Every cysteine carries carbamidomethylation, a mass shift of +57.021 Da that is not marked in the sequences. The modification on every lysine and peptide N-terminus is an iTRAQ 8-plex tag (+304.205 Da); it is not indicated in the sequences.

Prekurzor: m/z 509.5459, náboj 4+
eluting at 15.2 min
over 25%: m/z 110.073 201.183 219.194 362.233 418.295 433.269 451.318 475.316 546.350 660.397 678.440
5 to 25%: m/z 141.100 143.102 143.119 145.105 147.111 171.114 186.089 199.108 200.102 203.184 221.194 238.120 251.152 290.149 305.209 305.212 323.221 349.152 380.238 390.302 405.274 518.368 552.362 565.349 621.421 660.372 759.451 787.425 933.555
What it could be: {"LGANVGSAQGPTGLGK": "99%"}
Monoisotopic mass: 2034.1683 Da
Precursor error: -6.8 ppm
Explained intensity: 40%
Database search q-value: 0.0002
Residues the ladder does not order: G6-Q9, G10-T12, L14-G15
Annotated peaks: {"cleaved tag": 305.212, "a1": 390.302, "b1": 418.295, "y1": 451.318, "b2": 475.316, "a3": 518.368, "b3": 546.350, "y3": 621.421, "b4": 660.397, "y4": 678.440, "b5": 759.451, "y7": 933.555}

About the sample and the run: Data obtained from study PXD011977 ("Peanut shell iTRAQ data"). Material from Arachis hypogaea was analysed. Sample details: run type: fraction series; material: shell; extract: high-pH reversed-phase peptide fraction; itraq channels: mixed treatment conditions. Enzyme: trypsin. Instrument | TripleTOF 5600.